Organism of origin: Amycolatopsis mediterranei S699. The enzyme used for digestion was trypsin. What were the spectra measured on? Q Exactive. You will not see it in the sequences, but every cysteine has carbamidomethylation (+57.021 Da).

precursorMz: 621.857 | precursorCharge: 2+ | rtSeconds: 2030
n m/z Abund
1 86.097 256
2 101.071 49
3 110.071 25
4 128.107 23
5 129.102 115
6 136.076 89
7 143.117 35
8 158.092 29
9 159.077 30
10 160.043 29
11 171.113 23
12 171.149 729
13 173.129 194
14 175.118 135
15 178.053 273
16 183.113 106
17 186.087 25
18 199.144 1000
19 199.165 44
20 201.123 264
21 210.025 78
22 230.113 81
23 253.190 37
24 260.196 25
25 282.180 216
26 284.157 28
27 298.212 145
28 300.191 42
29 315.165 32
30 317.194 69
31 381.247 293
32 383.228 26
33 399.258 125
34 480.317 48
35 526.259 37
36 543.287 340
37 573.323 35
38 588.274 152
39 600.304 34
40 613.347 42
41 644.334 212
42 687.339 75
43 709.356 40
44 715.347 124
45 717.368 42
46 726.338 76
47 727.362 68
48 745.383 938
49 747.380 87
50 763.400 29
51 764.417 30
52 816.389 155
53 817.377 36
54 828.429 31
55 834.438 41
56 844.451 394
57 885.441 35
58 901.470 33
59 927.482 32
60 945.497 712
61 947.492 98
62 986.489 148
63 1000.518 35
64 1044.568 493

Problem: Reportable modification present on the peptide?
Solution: Modifications to report: none.

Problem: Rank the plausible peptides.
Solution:
* VVVTVTTPEAAR	very high, 99%

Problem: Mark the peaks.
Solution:
y1	175.12
y3	317.19
y5	543.29
y6	644.33
y7	745.38
y8	844.45
y9	945.50
y10	1044.57
b2	199.14
b3	298.21
b4	399.26
y1-NH3	158.09
y5-NH3	526.26
y9-H2O	927.48
b4-H2O	381.25
b5-H2O	480.32
a2	171.15
prec-NH3++	613.35
int VT-CO	173.13
int VT-H2O	183.11
int VT	201.12
int VVT-H2O	282.18
int VVT	300.19

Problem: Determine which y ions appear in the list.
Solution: y1, y3, y5, y6, y7, y8, y9 and y10.

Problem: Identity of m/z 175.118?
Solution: The m/z 175.118 peak is y1, meaning the last residue (R), charge 1+.

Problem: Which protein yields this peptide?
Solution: Propionate 3-nitronate monooxygenase (RAM_34235, A0A9R0P311), residues 141 to 152.

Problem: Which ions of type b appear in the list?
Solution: b2, b3 and b4.